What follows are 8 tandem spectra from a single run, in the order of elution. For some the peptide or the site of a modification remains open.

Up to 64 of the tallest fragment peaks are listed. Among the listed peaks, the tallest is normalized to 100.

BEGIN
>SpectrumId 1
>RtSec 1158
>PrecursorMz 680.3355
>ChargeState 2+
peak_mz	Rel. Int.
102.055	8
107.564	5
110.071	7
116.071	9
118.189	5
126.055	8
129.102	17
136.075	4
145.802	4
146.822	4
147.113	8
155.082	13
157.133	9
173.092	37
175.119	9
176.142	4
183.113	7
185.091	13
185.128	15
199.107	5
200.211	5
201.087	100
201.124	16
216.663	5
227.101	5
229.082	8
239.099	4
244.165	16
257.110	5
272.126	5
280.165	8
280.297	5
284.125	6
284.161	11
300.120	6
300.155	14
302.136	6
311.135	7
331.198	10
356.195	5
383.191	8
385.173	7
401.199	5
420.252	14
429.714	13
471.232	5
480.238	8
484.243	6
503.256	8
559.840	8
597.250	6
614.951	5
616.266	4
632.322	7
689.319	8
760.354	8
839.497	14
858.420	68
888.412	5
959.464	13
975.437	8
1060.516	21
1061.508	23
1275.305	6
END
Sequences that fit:
  AEVTTPEGTE(+14.02)SPK, probability 80%
Observed mass: 1358.656 Da
Peak assignments:
- immonium E, 102.06
- y1-H2O, 129.10
- y1, 147.11
- a2, 173.09
- int(VT-H2O), 183.11
- int(SP), 185.09
- int(TP), 199.11
- b2, 201.09
- int(VT), 201.12
- int(PE), 227.10
- y2, 244.17
- int(PEG), 284.13
- b3, 300.16
- int(GTE(+14.02)), 302.14
- y3, 331.20
- b4-H2O, 383.19
- int(TPEG), 385.17
- b4, 401.20
- y8^2, 429.71
- y9-H2O^2, 471.23
- y9^2, 480.24
- b5-H2O, 484.24
- y6, 632.32
- y8, 858.42
- y9, 959.46
- y10, 1060.52

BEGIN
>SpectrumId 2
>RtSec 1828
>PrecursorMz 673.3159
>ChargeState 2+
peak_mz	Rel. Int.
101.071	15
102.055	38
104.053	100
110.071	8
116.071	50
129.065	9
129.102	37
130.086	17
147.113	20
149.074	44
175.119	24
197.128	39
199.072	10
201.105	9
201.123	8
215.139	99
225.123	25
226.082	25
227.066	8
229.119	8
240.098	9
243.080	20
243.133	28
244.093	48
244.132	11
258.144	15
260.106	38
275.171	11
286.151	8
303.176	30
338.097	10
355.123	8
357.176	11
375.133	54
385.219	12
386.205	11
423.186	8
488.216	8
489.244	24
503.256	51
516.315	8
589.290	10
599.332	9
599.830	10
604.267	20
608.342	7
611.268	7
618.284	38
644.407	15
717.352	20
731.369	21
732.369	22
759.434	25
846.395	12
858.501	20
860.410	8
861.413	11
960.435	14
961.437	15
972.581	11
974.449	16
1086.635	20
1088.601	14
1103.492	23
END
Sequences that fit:
  ELE(+14.02)NELDGEQR, probability 50%
  ELENELDGE(+14.02)QR, probability 20%
  ELENE(+14.02)LDGEQR, probability 15%
Taxon: Diaphorina citri
Observed mass: 1344.617 Da
Peak assignments (best match):
- immonium Q, 101.07
- a1, 102.06
- y1, 175.12
- a2, 215.14
- b2-H2O, 225.12
- b2, 243.13
- y2-NH3, 286.15
- y2, 303.18
- int(NEL), 357.18
- y4, 489.24
- y5, 604.27
- b5-H2O, 611.27
- y6, 717.35
- y7, 846.40
- y8, 960.44
- y8 13C, 961.44
- y9, 1103.49

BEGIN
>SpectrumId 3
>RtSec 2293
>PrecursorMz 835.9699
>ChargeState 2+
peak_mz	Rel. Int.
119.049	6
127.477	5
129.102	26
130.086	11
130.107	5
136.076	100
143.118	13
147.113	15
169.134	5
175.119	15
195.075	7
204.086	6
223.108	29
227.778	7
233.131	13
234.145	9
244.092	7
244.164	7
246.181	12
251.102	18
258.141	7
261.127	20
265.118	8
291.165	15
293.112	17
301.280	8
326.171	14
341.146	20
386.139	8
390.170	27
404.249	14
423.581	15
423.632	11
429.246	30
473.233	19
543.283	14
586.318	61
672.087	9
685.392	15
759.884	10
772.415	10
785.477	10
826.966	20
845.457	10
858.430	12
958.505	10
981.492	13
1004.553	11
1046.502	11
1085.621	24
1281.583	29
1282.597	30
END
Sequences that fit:
  GTKGD(+14.02)IVSVTLPGGEVK, probability 30%
  GTK(+14.02)GDIVSVTLPGGEVK, probability 10%
Observed mass: 1669.925 Da
Peak assignments (best match):
- y1-H2O, 129.10
- y1-NH3, 130.09
- y1-H2O 13C, 130.11
- y1, 147.11
- int(GGE), 244.09
- y2, 246.18
- int(PGGE), 341.15
- b5, 473.23
- b6, 586.32
- b7, 685.39
- b8, 772.42
- prec-H2O^2, 826.97
- b11, 1085.62

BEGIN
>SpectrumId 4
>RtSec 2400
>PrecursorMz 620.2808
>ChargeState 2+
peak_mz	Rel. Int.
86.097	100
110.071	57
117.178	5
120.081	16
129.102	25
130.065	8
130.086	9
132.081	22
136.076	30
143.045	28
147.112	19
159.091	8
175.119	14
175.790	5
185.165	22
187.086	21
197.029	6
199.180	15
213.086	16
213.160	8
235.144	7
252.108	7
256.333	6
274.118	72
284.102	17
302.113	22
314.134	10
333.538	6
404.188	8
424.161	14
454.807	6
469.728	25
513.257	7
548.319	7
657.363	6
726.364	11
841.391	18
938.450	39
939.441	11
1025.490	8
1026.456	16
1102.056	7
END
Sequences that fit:
  DWPDTATYE(+14.02)K, probability 35%
Observed mass: 1238.547 Da
Peak assignments:
- y1-H2O, 129.10
- y1-NH3, 130.09
- immonium Y, 136.08
- y1, 147.11
- immonium W, 159.09
- a2, 274.12
- b2-H2O, 284.10
- b2, 302.11
- int(PDT), 314.13
- y8^2, 469.73
- y6, 726.36
- y7, 841.39
- y8, 938.45

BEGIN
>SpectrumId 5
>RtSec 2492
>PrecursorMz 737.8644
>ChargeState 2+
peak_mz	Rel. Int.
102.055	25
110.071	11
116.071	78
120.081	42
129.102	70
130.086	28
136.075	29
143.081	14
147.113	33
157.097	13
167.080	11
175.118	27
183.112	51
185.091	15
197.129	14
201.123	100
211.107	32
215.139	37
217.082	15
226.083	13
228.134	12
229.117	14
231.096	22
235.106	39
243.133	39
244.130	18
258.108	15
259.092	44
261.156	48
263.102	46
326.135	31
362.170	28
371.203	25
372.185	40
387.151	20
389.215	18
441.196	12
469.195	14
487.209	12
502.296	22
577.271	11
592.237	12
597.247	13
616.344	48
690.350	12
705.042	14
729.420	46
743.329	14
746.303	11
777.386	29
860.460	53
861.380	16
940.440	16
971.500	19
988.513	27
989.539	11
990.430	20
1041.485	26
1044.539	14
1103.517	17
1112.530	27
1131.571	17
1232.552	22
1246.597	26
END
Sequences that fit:
  EVDE(+14.02)QMLNIQNK, probability 90%
Modified residues: methylation on E4
Precursor error: +0.6 ppm
Bond coverage: 10 of 11
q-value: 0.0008
Observed mass: 1473.714 Da
Order not fixed by the main ion series: E1-V2
Peak assignments:
- a1, 102.06
- y1-H2O, 129.10
- y1-NH3, 130.09
- y1, 147.11
- a2, 201.12
- b2-H2O, 211.11
- int(LN), 228.13
- b2, 229.12
- int(DE(+14.02)-CO), 231.10
- y2-NH3, 244.13
- int(DE(+14.02)), 259.09
- y2, 261.16
- b3-H2O, 326.14
- y3-H2O, 371.20
- y3-NH3, 372.19
- int(DE(+14.02)Q), 387.15
- y3, 389.22
- b4-H2O, 469.20
- b4, 487.21
- y4, 502.30
- b5-H2O, 597.25
- y5, 616.34
- y6, 729.42
- b6, 746.30
- y7, 860.46
- y8-NH3, 971.50
- y8, 988.51
- y9, 1131.57
- y10, 1246.60

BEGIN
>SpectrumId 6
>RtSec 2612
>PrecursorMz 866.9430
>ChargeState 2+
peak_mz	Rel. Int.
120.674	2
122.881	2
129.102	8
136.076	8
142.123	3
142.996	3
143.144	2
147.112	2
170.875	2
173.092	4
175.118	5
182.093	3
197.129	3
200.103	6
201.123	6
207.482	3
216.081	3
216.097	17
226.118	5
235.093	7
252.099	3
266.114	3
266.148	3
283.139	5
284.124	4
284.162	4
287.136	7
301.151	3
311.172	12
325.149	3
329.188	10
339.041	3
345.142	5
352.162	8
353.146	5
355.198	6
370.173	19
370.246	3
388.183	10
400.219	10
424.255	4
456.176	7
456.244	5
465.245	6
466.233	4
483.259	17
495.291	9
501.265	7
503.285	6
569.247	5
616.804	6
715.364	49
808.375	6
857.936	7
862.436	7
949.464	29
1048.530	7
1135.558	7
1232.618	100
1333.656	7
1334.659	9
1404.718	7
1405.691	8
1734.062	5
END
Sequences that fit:
  ISQATPSVSFPDDQLK, probability 99%
Modified residues: none
Precursor error: +2.0 ppm
Bond coverage: 11 of 15
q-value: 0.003
Observed mass: 1731.871 Da
Order not fixed by the main ion series: I1-S2, P11-D12, D13-L15
Peak assignments:
- y1-H2O, 129.10
- y1, 147.11
- int(AT), 173.09
- int(QA), 200.10
- b2, 201.12
- int(SQ), 216.10
- int(PSV-H2O), 266.15
- int(QAT-H2O), 283.14
- int(PSV), 284.16
- int(SQA), 287.14
- int(QAT), 301.15
- b3-H2O, 311.17
- b3, 329.19
- y3-H2O, 370.25
- int(SQAT), 388.18
- b4, 400.22
- int(PDDQ), 456.18
- y8-H2O^2, 466.23
- b5-H2O, 483.26
- b5, 501.27
- y4, 503.29
- y11^2, 616.80
- y6, 715.36
- prec-H2O^2, 857.94
- y7, 862.44
- y8, 949.46
- y9, 1048.53
- y10, 1135.56
- y11, 1232.62
- y12, 1333.66
- y12 13C, 1334.66
- y13, 1404.72

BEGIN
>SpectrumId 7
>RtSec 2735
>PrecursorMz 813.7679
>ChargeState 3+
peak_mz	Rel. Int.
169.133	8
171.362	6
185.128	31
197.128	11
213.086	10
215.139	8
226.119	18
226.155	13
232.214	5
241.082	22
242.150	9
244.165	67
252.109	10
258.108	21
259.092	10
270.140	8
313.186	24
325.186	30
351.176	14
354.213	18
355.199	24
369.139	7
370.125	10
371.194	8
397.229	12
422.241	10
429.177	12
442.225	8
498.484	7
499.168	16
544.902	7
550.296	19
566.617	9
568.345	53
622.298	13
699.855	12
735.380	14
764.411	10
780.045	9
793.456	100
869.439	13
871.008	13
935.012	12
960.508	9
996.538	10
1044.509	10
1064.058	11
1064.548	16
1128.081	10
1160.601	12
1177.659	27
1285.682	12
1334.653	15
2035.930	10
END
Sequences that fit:
  ALQEEELVGGHVQE(+14.02)IPQPVQPK, probability 40%
Observed mass: 2438.282 Da
Peak assignments:
- int(PV-CO), 169.13
- b2, 185.13
- int(PV), 197.13
- int(PQ), 226.12
- y2-H2O, 226.16
- int(EE-H2O), 241.08
- int(LQ), 242.15
- y2, 244.17
- int(GGH), 252.11
- int(QE), 258.11
- int(EE), 259.09
- b3, 313.19
- int(QPV), 325.19
- int(VGGH), 351.18
- y3-H2O, 354.21
- y3-NH3, 355.20
- int(LQE), 371.19
- y7^2, 397.23
- int(PQPV), 422.24
- b4, 442.23
- int(PQPVQ), 550.30
- y5, 568.35
- y14^2, 764.41
- y7, 793.46
- y17^2, 935.01
- y19^2, 1064.06
- y20^2, 1128.08
- y10, 1177.66

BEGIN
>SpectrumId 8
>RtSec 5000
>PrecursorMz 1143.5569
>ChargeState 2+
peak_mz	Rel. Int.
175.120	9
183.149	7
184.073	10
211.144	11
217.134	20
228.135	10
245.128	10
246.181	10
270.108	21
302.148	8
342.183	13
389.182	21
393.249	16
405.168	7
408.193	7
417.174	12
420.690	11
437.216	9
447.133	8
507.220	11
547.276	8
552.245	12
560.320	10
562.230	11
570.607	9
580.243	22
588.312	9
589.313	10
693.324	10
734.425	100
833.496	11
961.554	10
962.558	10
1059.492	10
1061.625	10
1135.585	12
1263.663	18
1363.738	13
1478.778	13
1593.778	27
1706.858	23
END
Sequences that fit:
  DGPFYLDDTN(+0.98)SVQVPLMFVK, probability 90%
Modified residues: deamidation on N10
Precursor error: +2.9 ppm
Bond coverage: 10 of 19
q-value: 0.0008
Observed mass: 2285.099 Da
Order not fixed by the main ion series: D1-P3, T9-V12, P15-M17, V19-K20
Peak assignments:
- int(PL-CO), 183.15
- int(PL), 211.14
- int(PF-CO), 217.13
- int(VQ), 228.14
- int(PF), 245.13
- y2, 246.18
- b3, 270.11
- int(GPF), 302.15
- int(PLM), 342.18
- a4, 389.18
- y3, 393.25
- int(PFY), 408.19
- b4, 417.17
- int(DDTN(+0.98)), 447.13
- a5, 552.25
- b5-H2O, 562.23
- b5, 580.24
- b6, 693.32
- y6, 734.43
- y7, 833.50
- y8, 961.55
- y8 13C, 962.56
- y12, 1363.74
- y14, 1593.78
- y15, 1706.86

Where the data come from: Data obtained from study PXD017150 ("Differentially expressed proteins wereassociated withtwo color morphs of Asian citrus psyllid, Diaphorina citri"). The sample material stems from Diaphorina citri. Whole psyllids cryoground, TCA/acetone precipitation, urea/TEAB resuspension, DTT reduction, MMTS alkylation, trypsin digestion, MCX SPE cleanup; LC-MS/MS on a Q Exactive. Cleavage enzyme: trypsin. Spectra from Q Exactive.